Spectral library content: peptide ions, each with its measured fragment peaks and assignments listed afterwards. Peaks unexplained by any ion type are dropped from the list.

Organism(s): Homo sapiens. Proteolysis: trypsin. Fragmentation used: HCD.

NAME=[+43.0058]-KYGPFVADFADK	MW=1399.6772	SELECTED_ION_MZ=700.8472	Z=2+
m/z,INTENSITY,Annotation
120.08,0.152,imm(F)
129.10,1.000,y1-H2O
130.09,0.163,y1-NH3
136.08,0.163,imm(Y)
147.11,0.290,y1
155.08,0.323,int. GP
171.11,0.058,int. VA
172.11,0.058,b1
217.13,0.126,int. PF-CO
244.13,0.061,y2-H2O
245.13,0.197,int. PF
247.14,0.193,int. FV
262.14,0.353,y2
286.14,0.073,int. VAD
302.15,0.148,int. GPF
307.18,0.076,a2
317.16,0.101,b2-H2O
318.14,0.116,b2-NH3
333.18,0.147,y3
334.14,0.101,int. ADF
335.17,0.118,b2
344.20,0.109,int. PFV
375.17,0.139,b3-NH3
392.19,0.072,b3
401.22,0.082,int. GPFV
415.23,0.068,int. PFVA
433.21,0.058,int. FVAD
465.21,0.056,int. YGPF
480.24,0.406,y4
530.26,0.145,int. PFVAD
595.27,0.218,y5
619.28,0.085,b5-NH3
666.31,0.471,y6
692.33,0.089,precursor-NH3(2+)
718.36,0.062,b6-NH3
765.38,0.276,y7
904.43,0.059,b8-NH3
912.45,0.153,y8
1009.50,0.269,y9
1066.52,0.365,y10
1229.58,0.184,y11
Confidence: 99%

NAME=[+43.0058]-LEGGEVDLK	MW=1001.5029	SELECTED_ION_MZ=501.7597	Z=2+
m/z,INTENSITY,Annotation
129.10,1.000,a1
130.09,0.110,y1-NH3
147.11,0.300,y1
157.10,0.423,b1
187.07,0.121,int. EG
201.12,0.170,int. EV-CO
229.12,0.063,int. EV
244.09,0.141,int. EGG
260.20,0.374,y2
286.14,0.065,b2
343.16,0.079,b3
373.14,0.068,int. EGGE
375.22,0.281,y3
474.29,0.176,y4
660.36,0.111,y6
717.38,0.693,y7
828.41,0.142,y8-H2O
846.42,0.379,y8
Confidence: 99%